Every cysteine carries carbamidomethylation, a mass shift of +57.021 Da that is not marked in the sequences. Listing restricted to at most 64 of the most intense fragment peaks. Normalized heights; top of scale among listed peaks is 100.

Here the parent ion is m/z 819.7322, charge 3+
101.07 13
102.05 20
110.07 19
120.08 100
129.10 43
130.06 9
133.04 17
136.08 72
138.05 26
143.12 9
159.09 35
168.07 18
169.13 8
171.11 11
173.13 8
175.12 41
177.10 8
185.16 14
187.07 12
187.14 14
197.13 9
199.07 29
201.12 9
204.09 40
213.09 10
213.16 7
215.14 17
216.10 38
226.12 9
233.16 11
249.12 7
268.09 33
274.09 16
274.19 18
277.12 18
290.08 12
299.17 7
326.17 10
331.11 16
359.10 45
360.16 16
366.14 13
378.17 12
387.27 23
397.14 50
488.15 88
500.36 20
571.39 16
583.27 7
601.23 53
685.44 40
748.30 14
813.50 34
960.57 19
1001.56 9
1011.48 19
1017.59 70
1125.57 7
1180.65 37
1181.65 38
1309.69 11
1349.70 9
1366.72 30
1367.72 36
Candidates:
- TN[Ammonia-loss]CELFETLGEYGFQNALLVR: moderate
Interpreted peaks:
101.07 13 Q immonium
102.05 20 E immonium
110.07 19 n/a
120.08 100 F immonium
129.10 43 n/a
130.06 9 n/a
133.04 17 C(cam) immonium
136.08 72 Y immonium
138.05 26 n/a
143.12 9 internal LG-CO
159.09 35 n/a
168.07 18 n/a
169.13 8 n/a
171.11 11 internal LG
173.13 8 n/a
175.12 41 y1
177.10 8 n/a
185.16 14 internal LV-CO
187.07 12 internal GE
187.14 14 internal TL-CO
197.13 9 internal TL-H2O
199.07 29 b2
201.12 9 n/a
204.09 40 n/a
213.09 10 n/a
213.16 7 internal LV
215.14 17 internal TL
216.10 38 n/a
226.12 9 n/a
233.16 11 n/a
249.12 7 internal FE-CO
268.09 33 n/a
274.09 16 n/a
274.19 18 y2
277.12 18 internal FE
290.08 12 internal CE
299.17 7 internal NAL
326.17 10 n/a
331.11 16 a3
359.10 45 b3
360.16 16 internal FET-H2O
366.14 13 n/a
378.17 12 internal FET
387.27 23 y3
397.14 50 n/a
488.15 88 b4
500.36 20 y4
571.39 16 y5
583.27 7 n/a
601.23 53 b5
685.44 40 y6
748.30 14 b6
813.50 34 y7
960.57 19 y8
1001.56 9 n/a
1011.48 19 n/a
1017.59 70 y9
1125.57 7 n/a
1180.65 37 y10
1181.65 38 y10 isotope
1309.69 11 y11
1349.70 9 y12-NH3
1366.72 30 y12
1367.72 36 y12 isotope

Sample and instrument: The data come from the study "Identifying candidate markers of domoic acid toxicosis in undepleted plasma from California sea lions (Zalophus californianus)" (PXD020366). Biological source: Zalophus californianus. Experimental condition: material: plasma, undepleted. The digesting enzyme was trypsin. For these measurements the instrument was Orbitrap Fusion Lumos.